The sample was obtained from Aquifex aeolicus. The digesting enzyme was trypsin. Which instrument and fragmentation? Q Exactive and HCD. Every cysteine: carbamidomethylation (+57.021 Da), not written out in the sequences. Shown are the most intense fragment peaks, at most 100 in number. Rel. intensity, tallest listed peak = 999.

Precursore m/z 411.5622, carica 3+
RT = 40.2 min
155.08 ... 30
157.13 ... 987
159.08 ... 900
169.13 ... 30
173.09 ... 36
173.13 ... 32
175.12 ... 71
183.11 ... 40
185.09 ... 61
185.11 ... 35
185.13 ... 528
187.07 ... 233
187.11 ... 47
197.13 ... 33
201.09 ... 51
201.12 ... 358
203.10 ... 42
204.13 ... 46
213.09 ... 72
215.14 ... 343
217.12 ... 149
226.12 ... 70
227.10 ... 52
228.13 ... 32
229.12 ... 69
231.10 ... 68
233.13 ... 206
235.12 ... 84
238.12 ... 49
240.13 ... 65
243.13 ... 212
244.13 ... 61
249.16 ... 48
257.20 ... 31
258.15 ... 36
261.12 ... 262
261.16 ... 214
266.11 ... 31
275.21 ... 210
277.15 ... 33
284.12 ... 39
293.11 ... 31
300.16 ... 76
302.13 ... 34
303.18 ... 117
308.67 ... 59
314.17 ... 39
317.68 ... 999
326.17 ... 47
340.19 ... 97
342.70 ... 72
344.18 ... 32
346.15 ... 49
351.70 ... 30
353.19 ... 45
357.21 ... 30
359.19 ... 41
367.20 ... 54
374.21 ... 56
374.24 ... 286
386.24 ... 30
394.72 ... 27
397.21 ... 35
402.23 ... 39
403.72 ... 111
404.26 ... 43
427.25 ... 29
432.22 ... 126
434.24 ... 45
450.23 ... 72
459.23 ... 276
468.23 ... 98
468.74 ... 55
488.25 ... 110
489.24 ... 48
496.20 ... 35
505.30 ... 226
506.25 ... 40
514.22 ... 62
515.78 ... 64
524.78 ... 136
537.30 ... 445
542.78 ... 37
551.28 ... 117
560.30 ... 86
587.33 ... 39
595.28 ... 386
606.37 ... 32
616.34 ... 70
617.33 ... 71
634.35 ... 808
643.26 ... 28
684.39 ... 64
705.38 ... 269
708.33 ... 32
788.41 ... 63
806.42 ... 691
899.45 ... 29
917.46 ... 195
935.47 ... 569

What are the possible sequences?
LAIETAETEKK
Est. probability: 0.99

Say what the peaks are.
155.08	int. TA-18
157.13	a2
173.09	int. TA
185.13	b2
201.09	int. AE
203.10	int. ET-28
213.09	int. ET-18
215.14	int. IE-28
231.10	int. ET
240.13	int. EK-18
243.13	int. IE
257.20	y2-18
258.15	int. EK
275.21	y2
284.12	int. ETA-18
302.13	int. ETA
308.67	y5-18^2
314.17	int. AIE
326.17	int. IET-18
344.18	int. IET
353.19	y6^2
359.19	int. TEK
386.24	y3-18
394.72	y7-18^2
403.72	y7^2
427.25	b4
459.23	y8-18^2
505.30	y4
515.78	y9-18^2
524.78	y9^2
560.30	y10^2
616.34	y5-18
705.38	y6
788.41	y7-18
806.42	y7
917.46	y8-18
935.47	y8

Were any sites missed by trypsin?
Yes; the enzyme missed 1, after K10.

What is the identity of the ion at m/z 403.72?
m/z 403.72 is due to y7^2, that is, the last 7 residues (TAETEKK), charge 2+.